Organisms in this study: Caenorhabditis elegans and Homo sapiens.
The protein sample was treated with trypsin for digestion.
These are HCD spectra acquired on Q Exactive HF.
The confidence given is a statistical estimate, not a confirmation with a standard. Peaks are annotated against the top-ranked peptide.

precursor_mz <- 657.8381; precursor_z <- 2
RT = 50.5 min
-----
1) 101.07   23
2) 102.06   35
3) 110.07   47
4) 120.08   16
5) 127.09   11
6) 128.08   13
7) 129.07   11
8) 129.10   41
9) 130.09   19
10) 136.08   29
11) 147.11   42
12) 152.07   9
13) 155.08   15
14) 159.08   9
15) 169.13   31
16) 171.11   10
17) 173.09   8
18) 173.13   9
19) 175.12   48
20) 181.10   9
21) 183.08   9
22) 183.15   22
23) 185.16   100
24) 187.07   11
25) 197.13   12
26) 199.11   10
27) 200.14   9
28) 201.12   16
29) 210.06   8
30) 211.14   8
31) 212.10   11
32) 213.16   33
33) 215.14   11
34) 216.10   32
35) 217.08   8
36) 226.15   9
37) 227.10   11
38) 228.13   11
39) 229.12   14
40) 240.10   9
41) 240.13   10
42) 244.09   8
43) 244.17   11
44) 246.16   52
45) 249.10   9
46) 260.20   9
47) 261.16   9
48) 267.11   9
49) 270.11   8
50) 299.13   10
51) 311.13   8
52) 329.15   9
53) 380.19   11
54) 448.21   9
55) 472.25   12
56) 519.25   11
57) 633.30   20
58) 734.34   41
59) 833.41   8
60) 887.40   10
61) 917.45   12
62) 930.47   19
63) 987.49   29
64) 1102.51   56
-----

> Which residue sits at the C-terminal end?
Arginine (R)

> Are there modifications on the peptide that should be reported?
No modification to report.

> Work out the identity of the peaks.
y1 (175.12), a2 (185.16), b2 (213.16), y2 (246.16), int(DGP) (270.11), y4 (448.21), y5 (519.25), y6 (633.30), y7 (734.34), y8 (833.41), y9 (930.47), y10 (987.49), y11 (1102.51)

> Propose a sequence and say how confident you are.
1. LVDGPVTNASDAR, 0.99

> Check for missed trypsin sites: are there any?
It has none.

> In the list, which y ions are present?
y1, y2, y4, y5, y6, y7, y8, y9, y10 and y11.